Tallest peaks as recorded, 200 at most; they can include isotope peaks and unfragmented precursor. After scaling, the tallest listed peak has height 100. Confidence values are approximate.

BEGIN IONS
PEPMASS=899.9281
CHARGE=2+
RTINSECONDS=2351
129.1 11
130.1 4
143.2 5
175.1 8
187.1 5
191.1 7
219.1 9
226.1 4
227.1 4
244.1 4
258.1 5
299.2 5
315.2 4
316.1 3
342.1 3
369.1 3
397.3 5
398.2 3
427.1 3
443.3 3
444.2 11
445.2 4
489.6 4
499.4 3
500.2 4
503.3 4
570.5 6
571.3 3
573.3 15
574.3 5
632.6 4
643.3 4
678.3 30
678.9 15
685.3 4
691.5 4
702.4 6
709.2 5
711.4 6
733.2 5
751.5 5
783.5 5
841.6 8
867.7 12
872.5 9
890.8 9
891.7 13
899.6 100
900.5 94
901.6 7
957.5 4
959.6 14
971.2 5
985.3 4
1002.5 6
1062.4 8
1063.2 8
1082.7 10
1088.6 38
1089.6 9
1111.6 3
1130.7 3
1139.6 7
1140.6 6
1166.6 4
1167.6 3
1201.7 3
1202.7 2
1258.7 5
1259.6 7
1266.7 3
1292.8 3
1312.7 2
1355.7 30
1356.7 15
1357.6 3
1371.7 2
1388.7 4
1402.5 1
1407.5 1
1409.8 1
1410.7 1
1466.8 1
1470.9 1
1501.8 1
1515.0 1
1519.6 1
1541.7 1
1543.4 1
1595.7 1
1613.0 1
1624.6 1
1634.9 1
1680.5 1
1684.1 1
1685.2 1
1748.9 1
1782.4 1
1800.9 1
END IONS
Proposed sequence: GAEGEPGIESGLEPTEAR
Estimated probability: 0.99
Modified residues: none; Molecular formula: C74H119N21O31; Backbone bonds with an ion: 12 of 17; Source protein: Next to BRCA1 gene 1 protein (Nbr1, P97432); Protein's organism: Mus musculus; Observed mass: 1797.842 Da; Residues whose order the peaks leave open: G1-A2, G11-L12, P14-A17
Annotated peaks: 175.1 [y1], 573.3 [y5], 702.4 [y6], 872.5 [y8], 959.6 [y9], 1088.6 [y10], 1201.7 [y11], 1258.7 [y12], 1355.7 [y13], 678.3 [y13^2], 129.1 [b2], 258.1 [b3], 315.2 [b4], 444.2 [b5], 711.4 [b8], 685.3 [y6-17], 1466.8 [y14-18], 445.2 [b5+i], 574.3 [y5+i], 1089.6 [y10+i], 1202.7 [y11+i], 1356.7 [y13+i]

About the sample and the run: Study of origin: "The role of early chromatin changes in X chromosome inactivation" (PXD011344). Sample organism: Mus musculus. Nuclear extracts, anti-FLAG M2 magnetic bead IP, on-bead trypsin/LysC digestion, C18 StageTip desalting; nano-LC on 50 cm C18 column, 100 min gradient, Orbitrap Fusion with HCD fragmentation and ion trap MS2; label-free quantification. The sample: strain: TX1072 female embryonic stem cell line or derived clone; material: embryonic stem cell nuclear extract; extract: anti-FLAG immunoprecipitation, on-bead digest. The protease here was trypsin. Measured on Orbitrap Fusion (HCD). Expect fragment mass errors of up to 0.5 m/z.